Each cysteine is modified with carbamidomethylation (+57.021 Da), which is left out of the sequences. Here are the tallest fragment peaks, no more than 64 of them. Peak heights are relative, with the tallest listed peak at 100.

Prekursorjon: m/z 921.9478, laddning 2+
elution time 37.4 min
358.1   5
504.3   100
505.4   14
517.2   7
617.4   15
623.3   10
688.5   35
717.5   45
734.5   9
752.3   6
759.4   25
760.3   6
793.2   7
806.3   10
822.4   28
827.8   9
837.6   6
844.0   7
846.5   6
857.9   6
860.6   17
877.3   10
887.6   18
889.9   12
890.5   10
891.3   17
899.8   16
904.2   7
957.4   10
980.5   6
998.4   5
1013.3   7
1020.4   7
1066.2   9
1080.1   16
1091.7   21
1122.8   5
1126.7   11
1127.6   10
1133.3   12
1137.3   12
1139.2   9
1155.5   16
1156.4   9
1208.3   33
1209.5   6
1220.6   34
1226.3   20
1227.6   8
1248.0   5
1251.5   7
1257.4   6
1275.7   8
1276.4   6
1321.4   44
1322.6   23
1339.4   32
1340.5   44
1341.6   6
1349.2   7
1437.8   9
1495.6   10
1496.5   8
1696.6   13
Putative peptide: SLM[+15.9949]M[+15.9949]GAECATAALPFLK, 99%
PTMs: oxidation on M3 and oxidation on M4 | Precursor mass error: +4.6 ppm | Explained intensity: 43% | Cleavages seen: 9 of 16 | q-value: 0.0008 | Species: Trypanosoma brucei | Residues whose order the peaks leave open: S1-M3, M4-A6, C8-A9, P14-L16
Ion assignments:
504.3 → y4
617.4 → y5
688.5 → y6
759.4 → y7
860.6 → y8
1091.7 → y10
1220.6 → y11
1495.6 → y14
623.3 → b6
752.3 → b7
1155.5 → b11
1226.3 → b12
1339.4 → b13
1696.6 → b16
734.5 → b7-H2O
1137.3 → b11-H2O
505.4 → y4 iso1
760.3 → y7 iso1
1156.4 → b11 iso1
1496.5 → y14 iso1

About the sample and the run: The sample material stems from Trypanosoma brucei. Experimental condition: material: cell lysate; treatment: affinity pull-down with TbUMSBP2 bait; extract: high-salt eluate, SDS-PAGE gel band, tryptic digest. Digestion of the proteins employed trypsin. Setup: LTQ Orbitrap, CID. Fragment m/z values are accurate only to about 0.5.